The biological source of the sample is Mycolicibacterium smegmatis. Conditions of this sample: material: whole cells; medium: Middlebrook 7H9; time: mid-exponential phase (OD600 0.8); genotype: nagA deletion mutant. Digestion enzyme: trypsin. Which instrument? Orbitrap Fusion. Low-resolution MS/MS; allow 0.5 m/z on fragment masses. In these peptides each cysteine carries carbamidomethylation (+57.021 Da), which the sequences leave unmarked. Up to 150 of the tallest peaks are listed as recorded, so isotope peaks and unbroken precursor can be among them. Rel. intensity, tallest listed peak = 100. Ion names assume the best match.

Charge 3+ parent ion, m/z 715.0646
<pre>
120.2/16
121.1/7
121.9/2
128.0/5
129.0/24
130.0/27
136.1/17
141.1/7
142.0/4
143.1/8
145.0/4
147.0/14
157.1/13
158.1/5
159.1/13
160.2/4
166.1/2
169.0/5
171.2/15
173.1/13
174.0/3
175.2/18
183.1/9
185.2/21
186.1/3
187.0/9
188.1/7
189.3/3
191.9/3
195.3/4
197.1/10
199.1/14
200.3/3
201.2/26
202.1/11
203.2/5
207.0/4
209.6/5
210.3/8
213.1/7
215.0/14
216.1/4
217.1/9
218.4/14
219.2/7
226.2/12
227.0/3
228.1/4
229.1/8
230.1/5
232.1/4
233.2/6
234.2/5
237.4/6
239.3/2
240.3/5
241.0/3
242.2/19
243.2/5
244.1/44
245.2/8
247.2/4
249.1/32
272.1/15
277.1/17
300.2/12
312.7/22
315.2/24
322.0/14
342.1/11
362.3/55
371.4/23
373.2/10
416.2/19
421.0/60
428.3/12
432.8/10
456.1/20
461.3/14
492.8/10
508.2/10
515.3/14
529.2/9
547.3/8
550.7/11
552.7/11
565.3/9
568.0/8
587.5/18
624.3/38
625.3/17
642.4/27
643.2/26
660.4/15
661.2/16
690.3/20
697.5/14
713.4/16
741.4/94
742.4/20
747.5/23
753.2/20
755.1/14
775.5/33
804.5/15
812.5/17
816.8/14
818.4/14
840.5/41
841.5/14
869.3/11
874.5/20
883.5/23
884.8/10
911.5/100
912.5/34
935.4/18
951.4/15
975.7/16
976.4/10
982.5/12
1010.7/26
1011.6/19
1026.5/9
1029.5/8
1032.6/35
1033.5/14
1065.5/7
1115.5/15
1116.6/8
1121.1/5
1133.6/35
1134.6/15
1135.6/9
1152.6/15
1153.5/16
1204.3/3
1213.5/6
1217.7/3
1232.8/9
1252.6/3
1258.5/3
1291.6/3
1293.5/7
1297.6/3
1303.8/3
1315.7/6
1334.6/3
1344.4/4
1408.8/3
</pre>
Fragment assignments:
* 147.0 = y1
* 157.1 = b3 2+
* 226.2 = y2-H2O
* 228.1 = a2
* 239.3 = b2-NH3
* 244.1 = y2
* 315.2 = y3
* 371.4 = b7 2+
* 416.2 = y4
* 421.0 = b8 2+
* 428.3 = b4
* 529.2 = y5
* 624.3 = b6-H2O
* 642.4 = b6
* 660.4 = y6
* 741.4 = b7
* 775.5 = y7
* 812.5 = a8
* 840.5 = b8
* 841.5 = b8 iso1
* 874.5 = y8
* 883.5 = a9
* 911.5 = b9
* 912.5 = b9 iso1
* 975.7 = y9
* 1010.7 = b10
* 1011.6 = b10 iso1
* 1032.6 = y10
* 1033.5 = y10 iso1
* 1133.6 = y11
* 1134.6 = y11 iso1
* 1232.8 = y12
* 1303.8 = y13
ID: RVGDITVVAVTGTVDMLTAPK
Reliability: confident, 99%
Chemical formula: C93H163N25O30S
Theoretical neutral mass: 2142.1718 Da
Precursor error: +0.1 ppm
Cleavages seen: 17 of 20
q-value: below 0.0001
Measured neutral mass: 2142.172 Da
Order taken from the database: R1-G3, I5-T6